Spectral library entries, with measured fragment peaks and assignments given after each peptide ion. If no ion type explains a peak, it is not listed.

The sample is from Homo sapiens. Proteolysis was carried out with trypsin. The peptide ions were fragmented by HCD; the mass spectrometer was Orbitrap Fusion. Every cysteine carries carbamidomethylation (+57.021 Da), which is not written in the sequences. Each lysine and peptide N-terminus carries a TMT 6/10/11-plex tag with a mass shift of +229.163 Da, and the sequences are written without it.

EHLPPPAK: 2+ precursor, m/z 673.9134
110.071 | 32 = immonium H
195.113 | 18 = internal PP
230.170 | 117 = cleaved tag
251.150 | 19 = internal HL
321.213 | 17 = y4^2+
331.219 | 43 = a1
359.213 | 153 = b1
369.739 | 34 = y5^2+
376.276 | 65 = y1
447.314 | 11 = y2
468.278 | 61 = a2
496.272 | 482 = b2
544.366 | 178 = y3
581.362 | 170 = a3
609.357 | 595 = b3
641.419 | 339 = y4
706.411 | 47 = b4
738.472 | 999 = y5
851.556 | 62 = y6
988.614 | 19 = y7
Confidence: almost certain, 99%

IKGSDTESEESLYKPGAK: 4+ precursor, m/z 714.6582
136.075 | 65 = immonium Y
230.170 | 344 = cleaved tag
315.259 | 29 = a1
343.253 | 47 = b1
350.760 | 37 = b2^2+
376.276 | 97 = y1
447.314 | 30 = y2
479.829 | 133 = y5^2+
480.299 | 570 = b5^2+
504.334 | 83 = y3
530.824 | 49 = b6^2+
561.358 | 147 = y6^2+
595.345 | 200 = b7^2+
601.387 | 999 = y4
617.902 | 54 = y7^2+
638.862 | 88 = b8^2+
661.417 | 149 = y8^2+
703.385 | 159 = b9^2+
710.159 | 222 = precursor-H2O^4+
710.410 | 295 = precursor-NH3^4+
710.660 | 249 = precursor-NH3^4+ 13C
721.446 | 33 = internal SLYK
725.936 | 120 = y9^2+
752.417 | 680 = b14^3+
767.903 | 228 = b10^2+
790.466 | 45 = y10^2+
790.966 | 64 = y10^2+ 13C
802.410 | 90 = b11-H2O^2+
811.420 | 228 = b11^2+
833.974 | 158 = y11^2+
838.462 | 98 = y17^3+
858.958 | 107 = b12-H2O^2+
867.962 | 156 = b12^2+
898.497 | 46 = y12^2+
949.021 | 347 = y13^2+
958.647 | 60 = y5
959.600 | 28 = b5
1078.557 | 27 = y16^2+
1121.710 | 29 = y6
1128.124 | 72 = b14^2+
Confidence: almost certain, 99%

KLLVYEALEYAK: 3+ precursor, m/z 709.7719
102.055 | 82 = immonium E
136.075 | 130 = immonium Y
230.170 | 412 = cleaved tag
350.760 | 125 = b2^2+
376.276 | 611 = y1
407.301 | 477 = b3^2+
447.312 | 450 = y2
456.836 | 476 = b4^2+
538.368 | 289 = b5^2+
587.426 | 70 = b1
602.890 | 791 = b6^2+
610.376 | 645 = y3
638.408 | 999 = b7^2+
694.951 | 371 = b8^2+
721.410 | 86 = y4-H2O
739.420 | 551 = y4
759.472 | 445 = b9^2+
813.600 | 108 = b3
841.001 | 95 = b10^2+
852.500 | 298 = y5
912.667 | 107 = b4
923.542 | 318 = y6
1052.587 | 153 = y7
1075.728 | 70 = b5
1204.771 | 102 = b6
1215.646 | 239 = y8
1275.804 | 64 = b7
1314.720 | 65 = y9
Confidence: almost certain, 99%